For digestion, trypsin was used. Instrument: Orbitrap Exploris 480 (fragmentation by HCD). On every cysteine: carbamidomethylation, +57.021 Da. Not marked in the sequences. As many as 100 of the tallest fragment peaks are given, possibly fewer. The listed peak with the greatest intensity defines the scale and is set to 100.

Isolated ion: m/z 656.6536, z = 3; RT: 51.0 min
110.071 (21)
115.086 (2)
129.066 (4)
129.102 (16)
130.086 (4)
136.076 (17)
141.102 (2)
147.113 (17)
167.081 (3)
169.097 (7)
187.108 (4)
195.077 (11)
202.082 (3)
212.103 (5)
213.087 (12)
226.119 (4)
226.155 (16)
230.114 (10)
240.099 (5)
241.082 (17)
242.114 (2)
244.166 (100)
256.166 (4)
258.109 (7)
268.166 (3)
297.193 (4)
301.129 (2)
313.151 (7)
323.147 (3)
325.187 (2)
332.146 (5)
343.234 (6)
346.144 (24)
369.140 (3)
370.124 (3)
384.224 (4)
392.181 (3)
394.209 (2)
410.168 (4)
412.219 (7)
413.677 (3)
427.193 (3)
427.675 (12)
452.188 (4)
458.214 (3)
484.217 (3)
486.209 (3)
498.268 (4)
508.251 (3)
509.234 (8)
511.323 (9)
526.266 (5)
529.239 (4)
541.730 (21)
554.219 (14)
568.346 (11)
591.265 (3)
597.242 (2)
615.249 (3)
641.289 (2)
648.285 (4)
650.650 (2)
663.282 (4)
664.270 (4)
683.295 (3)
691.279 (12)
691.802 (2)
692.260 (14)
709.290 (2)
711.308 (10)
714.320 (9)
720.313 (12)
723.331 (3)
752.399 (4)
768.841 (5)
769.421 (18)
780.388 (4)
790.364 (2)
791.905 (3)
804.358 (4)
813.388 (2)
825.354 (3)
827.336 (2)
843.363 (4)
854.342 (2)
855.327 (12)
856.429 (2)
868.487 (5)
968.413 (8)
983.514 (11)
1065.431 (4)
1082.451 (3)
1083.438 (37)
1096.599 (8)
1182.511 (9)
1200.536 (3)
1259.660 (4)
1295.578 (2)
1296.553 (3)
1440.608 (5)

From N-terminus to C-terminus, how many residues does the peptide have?
Number of residues: 19.

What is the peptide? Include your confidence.
QEEGGAHYLDVNSGPAVPK, probability 0.99

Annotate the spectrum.
ion	m/z
y1 +K	147.113
y2 +P	244.166
y3 +V	343.234
y5 +PA	511.323
y5++	256.166
y6 +G	568.346
y8 +NS	769.421
y9 +V	868.487
y10 +D	983.514
y11 +L	1096.599
y12 +Y	1259.660
b2 +QE	258.109
b7	709.290
y1-H2O	129.102
y1-NH3	130.086
y2-H2O	226.155
y8-NH3	752.399
b2-H2O	240.099
b2-NH3	241.082
b3-H2O	369.140
b3-NH3	370.124
b6-H2O	554.219
b7-H2O	691.279
b7-NH3	692.260
b7-H2O++	346.144
b8-H2O	854.342
b8-NH3	855.327
b8-H2O++	427.675
b9-NH3	968.413
b9-H2O++	484.217
b10-H2O	1082.451
b10-NH3	1083.438
b10-H2O++	541.730
b11-NH3	1182.511
b11-H2O++	591.265
b12-NH3	1296.553
b12-H2O++	648.285
b13-H2O++	691.802
b14-NH3	1440.608
b14-H2O++	720.313
b15-H2O++	768.841
b16-H2O++	804.358
a2	230.114
parent-H2O+++	650.650
internal GA	129.066
internal PA-CO	141.102
internal PA	169.097
internal NS	202.082
internal GPA	226.119
internal SGP	242.114
internal PAV	268.166
internal HY	301.129
internal SGPA	313.151
internal GGAH	323.147
internal GPAV	325.187
internal YLD	392.181
internal HYLD	529.239
immonium H	110.071
immonium Y	136.076